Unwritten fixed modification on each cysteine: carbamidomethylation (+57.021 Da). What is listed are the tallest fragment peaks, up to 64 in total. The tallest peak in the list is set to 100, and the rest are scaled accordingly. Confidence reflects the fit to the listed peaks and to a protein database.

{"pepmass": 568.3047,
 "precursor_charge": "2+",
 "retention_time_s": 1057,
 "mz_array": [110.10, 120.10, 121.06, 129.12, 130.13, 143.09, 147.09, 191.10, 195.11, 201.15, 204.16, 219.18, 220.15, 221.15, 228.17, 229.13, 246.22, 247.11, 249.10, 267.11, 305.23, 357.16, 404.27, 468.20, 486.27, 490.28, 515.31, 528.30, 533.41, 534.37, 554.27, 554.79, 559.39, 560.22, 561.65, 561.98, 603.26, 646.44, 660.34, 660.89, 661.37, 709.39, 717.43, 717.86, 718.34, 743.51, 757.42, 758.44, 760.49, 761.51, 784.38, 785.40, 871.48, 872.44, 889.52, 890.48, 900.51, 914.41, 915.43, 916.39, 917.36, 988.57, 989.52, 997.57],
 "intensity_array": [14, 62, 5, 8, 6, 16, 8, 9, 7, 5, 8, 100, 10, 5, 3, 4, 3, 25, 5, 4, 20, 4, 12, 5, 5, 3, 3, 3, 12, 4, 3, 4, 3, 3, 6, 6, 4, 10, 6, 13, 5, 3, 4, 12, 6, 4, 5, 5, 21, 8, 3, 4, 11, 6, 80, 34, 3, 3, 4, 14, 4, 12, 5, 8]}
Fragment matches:
147.09  y1
204.16  y2
305.23  y3
404.27  y4
533.41  y5
646.44  y6
760.49  y7
889.52  y8
988.57  y9
247.11  b2
490.28  b4
603.26  b5
989.52  b9
129.12  y1-H2O
515.31  y5-H2O
743.51  y7-NH3
871.48  y8-H2O
229.13  b2-H2O
914.41  b8-H2O
915.43  b8-NH3
219.18  a2
559.39  parent-H2O 2+
534.37  y5 M+1
761.51  y7 M+1
890.48  y8 M+1
First choice: FVENLEVTGK - almost certain, 99%
Calculated mass: 1134.5921 Da
Precursor error: +2.4 ppm
Bond coverage: 9 of 9
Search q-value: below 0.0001
Taxon: Nitrosopumilus maritimus
Order not shown by the fragments: none

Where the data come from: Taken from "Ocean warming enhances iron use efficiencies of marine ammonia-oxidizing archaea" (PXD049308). The sample was taken from Nitrosopumilus maritimus SCM1. The sample: strain: SCM1; material: whole cells; medium: trace metal clean medium with 1 mM ammonia. Digestion was done with trypsin. Instrument = Orbitrap Fusion. Fragment m/z values are accurate only to about 0.5.